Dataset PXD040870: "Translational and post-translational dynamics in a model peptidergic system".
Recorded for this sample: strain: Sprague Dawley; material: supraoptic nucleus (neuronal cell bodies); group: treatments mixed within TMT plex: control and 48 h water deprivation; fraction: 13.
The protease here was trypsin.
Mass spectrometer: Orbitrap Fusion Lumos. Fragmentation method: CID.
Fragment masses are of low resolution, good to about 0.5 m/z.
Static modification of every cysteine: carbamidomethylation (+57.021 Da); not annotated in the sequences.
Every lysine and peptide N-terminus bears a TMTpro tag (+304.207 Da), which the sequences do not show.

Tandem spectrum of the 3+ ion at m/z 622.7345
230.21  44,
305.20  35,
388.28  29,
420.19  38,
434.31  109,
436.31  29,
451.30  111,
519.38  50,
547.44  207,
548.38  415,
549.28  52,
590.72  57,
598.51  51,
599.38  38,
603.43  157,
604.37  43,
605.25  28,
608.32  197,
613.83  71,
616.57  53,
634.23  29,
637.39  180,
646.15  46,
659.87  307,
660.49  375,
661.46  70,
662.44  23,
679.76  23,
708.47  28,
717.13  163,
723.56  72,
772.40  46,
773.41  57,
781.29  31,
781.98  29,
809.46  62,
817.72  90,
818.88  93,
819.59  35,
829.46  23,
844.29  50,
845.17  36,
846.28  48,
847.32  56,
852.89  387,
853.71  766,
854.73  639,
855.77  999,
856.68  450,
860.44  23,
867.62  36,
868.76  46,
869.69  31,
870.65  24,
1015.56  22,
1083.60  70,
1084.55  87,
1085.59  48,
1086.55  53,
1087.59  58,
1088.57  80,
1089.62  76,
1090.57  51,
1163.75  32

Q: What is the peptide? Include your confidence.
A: ELPEKLPK, probability 99%

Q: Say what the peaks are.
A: 434.31 -> b1+, 451.30 -> y1+, 519.38 -> a2+, 547.44 -> b2+ or y4++, 548.38 -> y2+, 549.28 -> y2+ isotope, 659.87 -> b6++, 660.49 -> y6++, 717.13 -> y7++, 773.41 -> b4+

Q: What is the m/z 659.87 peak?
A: The m/z 659.87 peak is b6++, meaning the first 6 residues (ELPEKL), charge 2+.

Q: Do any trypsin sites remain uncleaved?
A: 1; cleavage was missed after K5.

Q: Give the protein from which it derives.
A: Decorin (Dcn, Q01129), residues 138 to 145.